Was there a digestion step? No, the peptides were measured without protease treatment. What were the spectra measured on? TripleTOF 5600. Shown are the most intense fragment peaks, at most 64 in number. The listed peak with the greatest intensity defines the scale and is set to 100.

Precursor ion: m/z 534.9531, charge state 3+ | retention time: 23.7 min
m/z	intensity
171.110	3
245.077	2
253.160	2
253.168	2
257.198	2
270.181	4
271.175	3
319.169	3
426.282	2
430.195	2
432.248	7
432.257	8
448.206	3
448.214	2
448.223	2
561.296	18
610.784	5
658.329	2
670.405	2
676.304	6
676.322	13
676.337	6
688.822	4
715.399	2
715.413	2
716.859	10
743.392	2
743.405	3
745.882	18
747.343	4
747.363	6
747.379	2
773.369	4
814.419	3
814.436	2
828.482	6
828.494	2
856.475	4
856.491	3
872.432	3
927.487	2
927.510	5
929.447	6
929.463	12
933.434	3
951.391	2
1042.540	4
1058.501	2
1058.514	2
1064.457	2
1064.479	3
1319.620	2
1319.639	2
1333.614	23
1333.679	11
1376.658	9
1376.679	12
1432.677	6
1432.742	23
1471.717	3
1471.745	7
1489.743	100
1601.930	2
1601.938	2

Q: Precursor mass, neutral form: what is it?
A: Applying (m/z − 1.00728) × 3 yields 1601.837 Da.

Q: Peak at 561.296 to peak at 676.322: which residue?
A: Subtraction gives 115.026, which matches the residue mass of aspartate (D) (115.027).

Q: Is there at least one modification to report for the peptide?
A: No, there is none to report.

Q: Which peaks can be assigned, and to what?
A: y4+ (432.257), y5+ (561.296), y6+ (676.322), y7+ (747.363), y8+ (933.434), y9+ (1064.479), y10++ (610.784), y11+ (1333.679), y12+ (1432.742), y12++ (716.859), y13+ (1489.743), b2+ (171.110), b3+ (270.181), b6+ (670.405), b7+ (856.491), b8+ (927.510), b9+ (1042.540), b12++ (658.329), b13+ (1471.745), y2-NH3+ (271.175), a7+ (828.494), internal-DE (245.077), internal-GVIR (426.282)

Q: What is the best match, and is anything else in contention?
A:
  IGVIRMWADEGSRL 99%

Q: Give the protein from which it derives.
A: Neuropilin and tolloid-like protein 2 (NETO2, Q8NC67), residues 269 to 282.

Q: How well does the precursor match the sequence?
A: Calc. m/z 534.9522, error +1.7 ppm.

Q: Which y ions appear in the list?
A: y4, y5, y6, y7, y8, y9, y10, y11, y12 and y13.

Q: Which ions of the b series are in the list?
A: b2, b3, b6, b7, b8, b9, b12 and b13.